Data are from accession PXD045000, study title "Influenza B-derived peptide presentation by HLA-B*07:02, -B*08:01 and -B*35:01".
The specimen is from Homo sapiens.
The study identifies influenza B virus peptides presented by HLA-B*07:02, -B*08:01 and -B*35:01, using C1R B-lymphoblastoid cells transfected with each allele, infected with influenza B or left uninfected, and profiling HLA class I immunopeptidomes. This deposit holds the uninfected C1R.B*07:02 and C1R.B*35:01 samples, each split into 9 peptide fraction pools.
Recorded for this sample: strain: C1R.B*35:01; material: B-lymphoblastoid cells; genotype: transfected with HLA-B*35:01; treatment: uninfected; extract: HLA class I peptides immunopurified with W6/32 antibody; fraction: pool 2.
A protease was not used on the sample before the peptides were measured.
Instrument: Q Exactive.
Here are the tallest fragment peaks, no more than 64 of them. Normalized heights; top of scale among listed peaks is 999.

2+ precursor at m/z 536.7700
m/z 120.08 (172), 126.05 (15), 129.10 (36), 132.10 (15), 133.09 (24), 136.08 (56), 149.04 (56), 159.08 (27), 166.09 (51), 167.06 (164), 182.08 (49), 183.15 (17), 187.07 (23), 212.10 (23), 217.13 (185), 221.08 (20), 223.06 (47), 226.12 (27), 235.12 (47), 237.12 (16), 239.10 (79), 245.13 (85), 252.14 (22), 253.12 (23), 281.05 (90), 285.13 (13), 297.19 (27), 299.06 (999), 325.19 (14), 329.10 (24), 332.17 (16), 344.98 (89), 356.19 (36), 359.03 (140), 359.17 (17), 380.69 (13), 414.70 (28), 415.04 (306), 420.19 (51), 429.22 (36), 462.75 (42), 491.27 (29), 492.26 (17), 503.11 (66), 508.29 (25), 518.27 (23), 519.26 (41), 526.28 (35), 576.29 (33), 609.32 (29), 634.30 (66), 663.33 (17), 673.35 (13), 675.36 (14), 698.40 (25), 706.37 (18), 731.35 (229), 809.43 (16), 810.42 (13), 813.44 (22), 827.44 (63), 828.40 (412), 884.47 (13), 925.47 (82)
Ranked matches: {"FPPPPHFSF": "high"}
Modifications: none
Molecular formula: C56H69N11O11
Monoisotopic mass: 1071.5178 Da
Error: +7.1 ppm
Share of listed intensity explained: 27%
Backbone bonds with an ion: 6 of 8
Fragment matches: {"166.09": "y1+", "217.13": "a2+", "245.13": "b2+", "253.12": "y2+", "414.70": "y7++", "429.22": "PPPH internal", "518.27": "b5-H2O+", "526.28": "PPPPH internal", "576.29": "PPPHF internal", "634.30": "y5+", "663.33": "PPPHFS internal", "673.35": "b6+", "731.35": "y6+", "828.40": "y7+"}